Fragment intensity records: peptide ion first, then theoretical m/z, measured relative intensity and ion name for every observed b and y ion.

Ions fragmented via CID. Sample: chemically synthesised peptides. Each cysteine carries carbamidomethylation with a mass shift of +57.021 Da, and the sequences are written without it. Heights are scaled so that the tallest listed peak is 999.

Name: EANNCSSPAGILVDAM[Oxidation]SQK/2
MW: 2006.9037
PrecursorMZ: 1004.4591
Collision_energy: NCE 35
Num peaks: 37
315.130 5 b3
362.203 53 y3
429.173 27 b4
509.239 75 y4
539.284 13 y10++
580.276 124 y5
589.203 36 b5
623.329 27 y12++
676.236 43 b6
695.303 599 y6
710.361 51 y14++
763.268 50 b7
790.376 45 y15++
794.371 303 y7
847.398 59 y16++
904.419 93 y17++
907.455 999 y8
931.357 79 b9
939.938 46 y18++
988.379 19 b10
1020.539 80 y9
1077.561 353 y10
1101.463 217 b11
1148.598 36 y11
1214.547 60 b12
1245.651 959 y12
1313.615 178 b13
1332.683 266 y13
1419.715 213 y14
1428.642 71 b14
1499.679 57 b15
1579.745 57 y15
1646.715 27 b16
1693.788 11 y16
1733.747 11 b17
1861.806 13 b18
1878.868 2 y18

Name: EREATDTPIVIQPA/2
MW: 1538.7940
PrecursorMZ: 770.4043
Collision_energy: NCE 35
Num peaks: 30
286.151 8 b2
315.166 107 y3
402.180 7 b7++
415.194 18 b3
428.250 40 y4
450.707 12 b8++
486.231 40 b4
507.249 45 b9++
527.319 76 y5
556.783 253 b10++
587.278 27 b5
613.325 476 b11++
640.403 73 y6
677.354 979 b12++
702.305 116 b6
705.883 31 y13++
725.880 586 b13++
737.456 268 y7
803.353 214 b7
838.503 41 y8
900.406 10 b8
953.530 36 y9
1013.490 210 b9
1054.578 44 y10
1112.558 442 b10
1125.615 9 y11
1225.642 467 b11
1254.658 11 y12
1353.701 999 b12
1410.759 3 y13

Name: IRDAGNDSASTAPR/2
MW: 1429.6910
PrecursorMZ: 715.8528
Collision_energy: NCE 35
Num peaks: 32
270.192 48 b2
272.172 45 y2
343.209 36 y3
345.182 1 y7++
385.219 126 b3
415.194 6 b8++
444.257 28 y4
450.712 7 b9++
456.257 15 b4
459.717 1 y9++
488.228 1 y10++
494.228 2 b10++
513.278 15 b5
531.289 62 y5
580.271 1 b12++
581.260 2 y12++
602.326 50 y6
627.321 39 b6
659.311 47 y13++
689.358 999 y7
742.348 818 b7
804.385 68 y8
829.380 24 b8
900.417 46 b9
918.428 41 y9
975.449 120 y10
987.449 20 b10
1046.486 255 y11
1088.497 39 b11
1159.534 179 b12
1161.513 258 y12
1256.587 25 b13

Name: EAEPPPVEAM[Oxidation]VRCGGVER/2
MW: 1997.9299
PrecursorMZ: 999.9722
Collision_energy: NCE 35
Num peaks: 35
304.162 1 y2
330.130 3 b3
403.230 1 y3
460.251 4 y4
517.273 13 y5
524.235 6 b5
540.258 3 y9++
575.776 25 y10++
621.288 3 b6
640.298 11 y11++
677.304 19 y6
689.832 1 y12++
720.356 9 b7
738.358 19 y13++
770.350 4 b14++
786.885 16 y14++
833.405 7 y7
835.411 999 y15++
849.399 22 b8
899.932 19 y16++
920.436 9 b9
932.473 7 y8
935.451 229 y17++
1067.471 5 b10
1079.508 1 y9
1150.546 39 y10
1166.540 1 b11
1279.588 2 y11
1322.641 3 b12
1378.657 3 y12
1475.709 2 y13
1539.693 4 b14
1596.714 4 b15
1695.783 1 b16
1824.825 17 b17

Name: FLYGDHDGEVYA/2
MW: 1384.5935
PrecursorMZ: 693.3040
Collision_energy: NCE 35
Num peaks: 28
253.118 291 y2
261.160 52 b2
352.187 34 y3
367.169 1 b6++
424.223 24 b3
453.185 3 y8++
453.193 3 b8++
481.229 13 y4
481.245 13 b4
517.714 12 b9++
538.251 8 y5
563.228 107 y10++
567.249 205 b10++
596.271 18 b5
619.770 10 y11++
648.780 924 b11++
653.278 10 y6
733.330 13 b6
790.337 11 y7
848.357 24 b7
905.364 28 y8
905.379 28 b8
962.385 99 y9
1034.421 175 b9
1125.448 194 y10
1133.490 999 b10
1238.532 5 y11
1296.553 8 b11